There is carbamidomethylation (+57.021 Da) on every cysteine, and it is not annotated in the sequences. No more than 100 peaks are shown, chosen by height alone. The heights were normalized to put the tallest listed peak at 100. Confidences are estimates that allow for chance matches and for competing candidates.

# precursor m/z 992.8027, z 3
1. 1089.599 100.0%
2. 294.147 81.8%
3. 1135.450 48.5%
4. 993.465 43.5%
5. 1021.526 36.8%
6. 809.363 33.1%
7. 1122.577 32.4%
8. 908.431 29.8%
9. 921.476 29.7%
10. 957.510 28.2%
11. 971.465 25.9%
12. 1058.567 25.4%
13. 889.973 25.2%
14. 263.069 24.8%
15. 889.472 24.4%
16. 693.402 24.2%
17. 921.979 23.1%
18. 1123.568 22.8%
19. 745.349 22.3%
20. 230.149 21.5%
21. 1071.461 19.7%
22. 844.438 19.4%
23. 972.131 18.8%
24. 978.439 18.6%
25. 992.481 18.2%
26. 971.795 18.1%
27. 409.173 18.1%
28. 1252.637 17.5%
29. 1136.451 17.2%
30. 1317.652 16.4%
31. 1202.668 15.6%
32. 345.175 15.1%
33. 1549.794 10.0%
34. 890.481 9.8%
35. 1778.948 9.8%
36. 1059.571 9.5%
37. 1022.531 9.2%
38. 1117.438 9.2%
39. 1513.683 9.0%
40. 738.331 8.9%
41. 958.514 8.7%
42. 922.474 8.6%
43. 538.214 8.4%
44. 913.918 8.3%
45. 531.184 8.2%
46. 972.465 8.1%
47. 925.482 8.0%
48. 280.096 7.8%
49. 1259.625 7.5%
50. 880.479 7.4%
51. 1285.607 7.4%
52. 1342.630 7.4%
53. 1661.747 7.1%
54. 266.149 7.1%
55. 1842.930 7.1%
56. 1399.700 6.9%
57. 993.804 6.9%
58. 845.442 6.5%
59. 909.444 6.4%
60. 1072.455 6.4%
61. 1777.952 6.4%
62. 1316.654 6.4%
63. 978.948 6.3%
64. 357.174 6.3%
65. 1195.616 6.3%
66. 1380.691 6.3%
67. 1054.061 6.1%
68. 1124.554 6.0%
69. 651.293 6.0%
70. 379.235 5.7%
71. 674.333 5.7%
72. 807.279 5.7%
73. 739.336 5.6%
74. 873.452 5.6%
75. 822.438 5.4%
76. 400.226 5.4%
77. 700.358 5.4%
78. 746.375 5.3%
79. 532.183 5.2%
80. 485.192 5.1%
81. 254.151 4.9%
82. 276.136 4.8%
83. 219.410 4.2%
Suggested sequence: DM[+15.9949]QGTEEEKAPPALFGHTLVASLEDM[+15.9949]K (confident, 99%)
Calculated mass: 2975.3892 Da
Mass error: -1.0 ppm
Explained intensity: 62%
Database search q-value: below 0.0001
Assignments: 230.149 y(2)-CH4SO, 263.069 b(2), 266.149 internal-APP, 276.136 y(2)-H2O, 294.147 y(2), 345.175 y(3)-CH4SO, 379.235 internal-PPAL, 409.173 y(3), 531.184 b(5)-H2O, 532.183 b(5)-H2O+i, 538.214 y(4), 651.293 y(5), 674.333 y(6)-CH4SO, 738.331 y(6), 739.336 y(6)+i, 807.279 b(7), 809.363 y(7), 844.438 y(8)-CH4SO, 845.442 y(8)-CH4SO+i, 889.472 y(17)-CH4SO²⁺, 889.973 y(17)-CH4SO²⁺+i, 890.481 y(17)-CH4SO²⁺+2i, 908.431 y(8), 921.476 y(17)²⁺, 921.979 y(17)²⁺+i, 922.474 y(17)²⁺+2i, 971.465 parent-CH4SO³⁺, 971.795 parent-CH4SO³⁺+i, 972.131 parent-CH4SO³⁺+2i, 972.465 parent-CH4SO³⁺+3i, 978.439 b(18)²⁺, 978.948 b(18)²⁺+i, 1021.526 y(9), 1022.531 y(9)+i, 1058.567 y(10)-CH4SO, 1059.571 y(10)-CH4SO+i, 1071.461 b(10)-CH4SO, 1117.438 b(10)-H2O, 1122.577 y(10), 1135.450 b(10), 1136.451 b(10)+i, 1259.625 y(11), 1316.654 y(12), 1513.683 b(14), 1777.952 y(17)-CH4SO, 1778.948 y(17)-CH4SO+i

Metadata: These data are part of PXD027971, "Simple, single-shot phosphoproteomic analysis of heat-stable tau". Organisms in this study: Macaca mulatta and Rattus norvegicus. Experimental condition: material: dorsolateral prefrontal cortex; time: 15.5 years of age; age group: young; extract: heat-stable fraction, total lysate (unenriched). Proteins were digested with trypsin. Instrument | Q Exactive.